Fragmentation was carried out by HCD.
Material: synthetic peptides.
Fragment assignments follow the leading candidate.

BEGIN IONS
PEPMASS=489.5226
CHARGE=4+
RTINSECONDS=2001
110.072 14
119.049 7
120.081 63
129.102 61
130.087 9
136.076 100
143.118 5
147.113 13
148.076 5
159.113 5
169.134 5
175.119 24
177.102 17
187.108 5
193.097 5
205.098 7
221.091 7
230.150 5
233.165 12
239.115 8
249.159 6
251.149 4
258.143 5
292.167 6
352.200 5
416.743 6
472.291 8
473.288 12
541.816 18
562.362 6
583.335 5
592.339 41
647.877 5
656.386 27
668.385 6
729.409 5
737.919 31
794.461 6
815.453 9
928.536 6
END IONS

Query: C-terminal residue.
R (arginine).

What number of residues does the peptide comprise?
The peptide has 16 residues.

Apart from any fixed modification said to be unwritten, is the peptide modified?
No, nothing to report.

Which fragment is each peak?
y1 = 175.12, y4 = 472.29, y7 2+ = 416.74, y8 2+ = 473.29, y9 2+ = 541.82, y10 2+ = 592.34, y11 2+ = 656.39, y12 2+ = 737.92, y13 2+ = 794.46, b2 = 221.09, y6-NH3 = 668.39, y7-NH3 = 815.45, y8-NH3 = 928.54, y10-H2O 2+ = 583.34, y11-NH3 2+ = 647.88, y12-NH3 2+ = 729.41, a2 = 193.10, internal GF-CO = 177.10, internal GF = 205.10, internal KT = 230.15, internal TH = 239.12, internal HL = 251.15, internal YK = 292.17, internal THL = 352.20, Imm-H = 110.07, Imm-F = 120.08, Imm-Y = 136.08

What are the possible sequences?
YGFIYKTHLFGRPTVR [very strong, 99%]

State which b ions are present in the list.
b2.